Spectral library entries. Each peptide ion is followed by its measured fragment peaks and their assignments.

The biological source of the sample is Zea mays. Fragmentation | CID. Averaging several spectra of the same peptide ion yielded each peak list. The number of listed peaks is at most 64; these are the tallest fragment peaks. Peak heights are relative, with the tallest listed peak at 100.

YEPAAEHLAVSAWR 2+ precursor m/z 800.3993
• 265.112 (int. 4.7) a2
• 293.108 (int. 6.5) b2
• 391.157 (int. 1.7)
• 506.226 (int. 2.2) PAAEH internal
• 519.258 (int. 8.1) y4
• 532.233 (int. 4.3) b5
• 556.752 (int. 4.8)
• 561.310 (int. 3.5)
• 570.292 (int. 3.2) y10++
• 592.272 (int. 5.3)
• 599.281 (int. 2.6)
• 605.811 (int. 3.8) y11++
• 618.323 (int. 5.6) y5
• 619.315 (int. 5.1) PAAEHL internal
• 627.278 (int. 5.3)
• 645.328 (int. 2.9) y12-H2O++
• 649.780 (int. 2.1)
• 654.336 (int. 100.0) y12++
• 661.277 (int. 4.8) b6
• 689.363 (int. 15.7) y6
• 709.853 (int. 3.8) y13-H2O++
• 718.856 (int. 5.1) y13++
• 773.385 (int. 9.6)
• 791.380 (int. 3.0) precursor-H2O++
• 791.880 (int. 4.6) precursor-NH3++
• 792.371 (int. 6.5) precursor-NH3++ isotope
• 798.330 (int. 3.5) b7
• 802.438 (int. 11.3) y7
• 802.894 (int. 5.2)
• 803.454 (int. 5.1) y7 isotope
• 829.334 (int. 5.0)
• 888.410 (int. 2.8)
• 911.418 (int. 5.5) b8
• 939.504 (int. 12.4) y8
• 975.443 (int. 5.8)
• 982.451 (int. 3.6) b9
• 1068.541 (int. 5.9) y9
• 1081.516 (int. 2.5) b10
• 1112.496 (int. 2.6)
• 1139.581 (int. 4.2) y10
• 1210.618 (int. 1.6) y11
• 1307.673 (int. 5.5) y12
Confidence: 99%

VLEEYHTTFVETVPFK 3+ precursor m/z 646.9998
• 391.228 (int. 63.4) y3
• 461.231 (int. 9.8)
• 490.296 (int. 23.2) y4
• 589.288 (int. 33.4)
• 591.343 (int. 16.5) y5
• 614.279 (int. 10.2)
• 627.009 (int. 12.6)
• 653.337 (int. 12.0) y11++
• 653.842 (int. 20.8)
• 666.794 (int. 13.7)
• 672.286 (int. 10.5)
• 702.369 (int. 20.3) y6-H2O
• 717.381 (int. 29.2)
• 720.386 (int. 40.0) y6
• 726.375 (int. 15.0)
• 729.310 (int. 8.5)
• 735.364 (int. 11.0)
• 744.285 (int. 14.3)
• 760.343 (int. 14.0)
• 773.329 (int. 14.2)
• 775.927 (int. 21.5)
• 790.883 (int. 15.1) y13-NH3++
• 799.390 (int. 7.9) y13++
• 799.889 (int. 21.8)
• 819.441 (int. 22.7)
• 820.461 (int. 35.1)
• 831.407 (int. 19.2)
• 841.448 (int. 28.6)
• 844.387 (int. 9.1)
• 854.900 (int. 44.7) y14-H2O++
• 863.407 (int. 9.9)
• 863.909 (int. 100.0) y14++
• 869.426 (int. 11.4)
• 871.381 (int. 8.1)
• 897.433 (int. 7.8)
• 900.933 (int. 13.9)
• 903.956 (int. 16.2)
• 909.367 (int. 9.5)
• 911.949 (int. 20.5)
• 920.449 (int. 70.5) y15++
• 966.518 (int. 12.6) y8
• 1068.569 (int. 13.4)
• 1072.547 (int. 8.2)
• 1112.517 (int. 10.7)
• 1168.616 (int. 11.7) y10
• 1169.597 (int. 20.0)
• 1241.556 (int. 7.5)
Confidence: 99%

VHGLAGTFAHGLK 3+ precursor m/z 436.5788
• 290.155 (int. 17.8)
• 294.149 (int. 25.7) b3
• 308.167 (int. 20.9) HGL internal
• 317.211 (int. 27.0) y3
• 379.237 (int. 7.7) a4
• 407.231 (int. 23.5) b4
• 421.249 (int. 14.4)
• 454.271 (int. 49.3) y4
• 475.227 (int. 14.0)
• 478.270 (int. 13.4) b5
• 490.266 (int. 12.3)
• 492.284 (int. 36.4)
• 525.307 (int. 55.4) y5
• 533.276 (int. 18.1)
• 535.288 (int. 33.1) b6
• 537.267 (int. 17.9)
• 618.329 (int. 17.8) b7-H2O
• 621.319 (int. 12.1)
• 630.298 (int. 12.6)
• 636.335 (int. 18.4) b7
• 645.327 (int. 17.4)
• 647.319 (int. 100.0)
• 658.288 (int. 16.6)
• 672.372 (int. 53.6) y6
• 710.336 (int. 41.8)
• 727.380 (int. 10.6)
• 732.359 (int. 61.6)
• 760.399 (int. 47.9)
• 772.312 (int. 72.9)
• 773.415 (int. 17.4) y7
• 803.430 (int. 19.8)
• 830.442 (int. 31.2) y8
• 854.443 (int. 6.6) b9
• 901.478 (int. 36.6) y9
Confidence: 99%